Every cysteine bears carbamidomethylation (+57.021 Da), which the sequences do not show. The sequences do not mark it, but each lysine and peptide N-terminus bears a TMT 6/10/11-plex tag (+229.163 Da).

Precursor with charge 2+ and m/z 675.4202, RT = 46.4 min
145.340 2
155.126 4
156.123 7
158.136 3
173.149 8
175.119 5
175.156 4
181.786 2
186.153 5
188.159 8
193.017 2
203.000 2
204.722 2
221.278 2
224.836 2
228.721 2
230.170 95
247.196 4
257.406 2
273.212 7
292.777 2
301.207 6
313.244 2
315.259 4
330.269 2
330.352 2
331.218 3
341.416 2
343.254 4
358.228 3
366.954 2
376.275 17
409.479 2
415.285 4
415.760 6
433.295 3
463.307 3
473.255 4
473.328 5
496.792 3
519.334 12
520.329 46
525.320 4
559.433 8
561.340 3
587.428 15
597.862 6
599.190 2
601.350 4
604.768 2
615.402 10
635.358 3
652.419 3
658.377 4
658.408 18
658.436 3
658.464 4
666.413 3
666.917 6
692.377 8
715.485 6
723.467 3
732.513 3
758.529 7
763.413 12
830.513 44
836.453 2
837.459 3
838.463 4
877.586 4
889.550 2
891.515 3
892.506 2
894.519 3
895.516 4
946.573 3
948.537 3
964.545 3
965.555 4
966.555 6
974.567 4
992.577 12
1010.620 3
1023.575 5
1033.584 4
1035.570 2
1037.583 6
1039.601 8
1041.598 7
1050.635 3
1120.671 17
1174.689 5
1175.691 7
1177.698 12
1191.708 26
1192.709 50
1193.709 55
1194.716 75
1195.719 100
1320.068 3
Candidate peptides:
1. KAGDGSK [confident, 99%]
Molecular formula: C50[13C]12H107N12[15N]3O17
Share of listed intensity explained: 30%
Bonds covered: 6 of 6
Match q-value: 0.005
Observed mass: 1348.826 Da
Residues the ladder does not order: none
Assignments: 376.275 y1, 463.307 y2, 520.329 y3, 635.358 y4, 692.377 y5, 763.413 y6, 587.428 b1, 658.464 b2, 715.485 b3, 830.513 b4, 415.760 b4^2, 974.567 b6, 559.433 a1, 946.573 a6, 666.413 precursor-H2O^2, 230.170 whole tag

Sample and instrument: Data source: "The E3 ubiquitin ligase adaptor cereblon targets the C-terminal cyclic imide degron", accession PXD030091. The study covers Homo sapiens and Bos taurus. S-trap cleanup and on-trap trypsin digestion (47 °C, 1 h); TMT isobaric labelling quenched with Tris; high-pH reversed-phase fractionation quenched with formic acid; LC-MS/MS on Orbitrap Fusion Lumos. Proteins were digested with trypsin. The spectra come from Orbitrap Fusion Lumos, and fragmentation was by HCD.